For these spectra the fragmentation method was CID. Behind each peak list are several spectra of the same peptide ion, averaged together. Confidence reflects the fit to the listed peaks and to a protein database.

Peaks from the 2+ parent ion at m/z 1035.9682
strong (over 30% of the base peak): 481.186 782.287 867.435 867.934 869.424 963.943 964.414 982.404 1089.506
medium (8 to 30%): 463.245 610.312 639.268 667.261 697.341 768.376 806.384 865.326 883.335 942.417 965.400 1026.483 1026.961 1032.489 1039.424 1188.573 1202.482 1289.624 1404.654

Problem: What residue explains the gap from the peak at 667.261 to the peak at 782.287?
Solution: Between the peaks lies a gap of 115.026, matching aspartate (D), for which the residue mass is 115.027.

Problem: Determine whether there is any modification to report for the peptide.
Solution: No, there is none to report.

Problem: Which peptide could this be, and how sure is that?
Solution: TSYEWDTVGYTASFNTTK
Est. probability: 99%

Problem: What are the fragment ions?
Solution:
463.245: y_4+
610.312: y_5+
697.341: y_6+
768.376: y_7+
869.424: y_8+
1032.489: y_9+
1089.506: y_10+
1188.573: y_11+
1289.624: y_12+
1404.654: y_13+
481.186: b_4+
667.261: b_5+
782.287: b_6+
883.335: b_7+
982.404: b_8+
1039.424: b_9+
1202.482: b_10+
865.326: b_7-H2O+
639.268: a_5+

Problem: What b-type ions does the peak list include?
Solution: b4, b5, b6, b7, b8, b9 and b10.

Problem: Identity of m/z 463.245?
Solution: m/z 463.245 is assigned as y_4+, that is, the last 4 residues (NTTK), charge 1+.

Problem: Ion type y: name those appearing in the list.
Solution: y4, y5, y6, y7, y8, y9, y10, y11, y12 and y13.